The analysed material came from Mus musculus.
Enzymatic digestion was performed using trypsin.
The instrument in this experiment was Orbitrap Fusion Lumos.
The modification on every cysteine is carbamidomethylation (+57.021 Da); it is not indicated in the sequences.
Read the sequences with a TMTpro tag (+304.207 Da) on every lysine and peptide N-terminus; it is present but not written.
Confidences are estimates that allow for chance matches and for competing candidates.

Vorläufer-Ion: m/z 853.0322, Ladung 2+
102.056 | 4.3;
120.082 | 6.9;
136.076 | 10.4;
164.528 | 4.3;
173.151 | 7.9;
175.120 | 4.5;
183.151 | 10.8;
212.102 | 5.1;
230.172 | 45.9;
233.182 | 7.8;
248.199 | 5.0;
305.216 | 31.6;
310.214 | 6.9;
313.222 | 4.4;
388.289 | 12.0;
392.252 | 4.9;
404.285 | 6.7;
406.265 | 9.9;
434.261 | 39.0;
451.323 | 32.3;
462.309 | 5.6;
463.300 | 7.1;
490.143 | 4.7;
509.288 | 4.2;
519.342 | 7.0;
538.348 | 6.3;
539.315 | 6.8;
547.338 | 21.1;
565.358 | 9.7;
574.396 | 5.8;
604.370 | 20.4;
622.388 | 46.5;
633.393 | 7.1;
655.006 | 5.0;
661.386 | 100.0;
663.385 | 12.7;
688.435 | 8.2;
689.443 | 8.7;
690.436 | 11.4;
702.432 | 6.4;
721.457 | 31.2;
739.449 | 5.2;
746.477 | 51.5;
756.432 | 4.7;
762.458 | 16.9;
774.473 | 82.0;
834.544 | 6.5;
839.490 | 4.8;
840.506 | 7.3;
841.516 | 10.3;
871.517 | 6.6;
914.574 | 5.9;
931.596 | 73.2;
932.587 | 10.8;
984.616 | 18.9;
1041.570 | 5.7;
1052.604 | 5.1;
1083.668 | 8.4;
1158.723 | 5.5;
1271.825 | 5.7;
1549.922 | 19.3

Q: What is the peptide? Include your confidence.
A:
1) ELGGIPIVGNK 99%

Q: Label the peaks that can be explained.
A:
b4+	661.386
b5+	774.473
y6+	931.596
a5+	746.477
y3+	622.388
b1+	434.261
y1+	451.323
cleaved tag	305.216
y4+	721.457
b2+	547.338
b3+	604.370
b7+	984.616
a1+	406.265
y2+	565.358
b8+	1083.668
a4+	633.393
a2+	519.342
internal PIV	310.214
b6+	871.517
y5+	834.544
y6-NH3+	914.574
y10+	1271.825
y9+	1158.723
imm. E	102.056

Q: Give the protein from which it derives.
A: Armadillo repeat-containing protein 10 (Armc10, Q9D0L7), residues 99 to 109.

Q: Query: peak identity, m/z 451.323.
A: Peak m/z 451.323 -> y1+: the last residue (K), charge 1+.

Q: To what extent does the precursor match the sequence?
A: The calculated m/z is 853.0288, so the error is +4.0 ppm.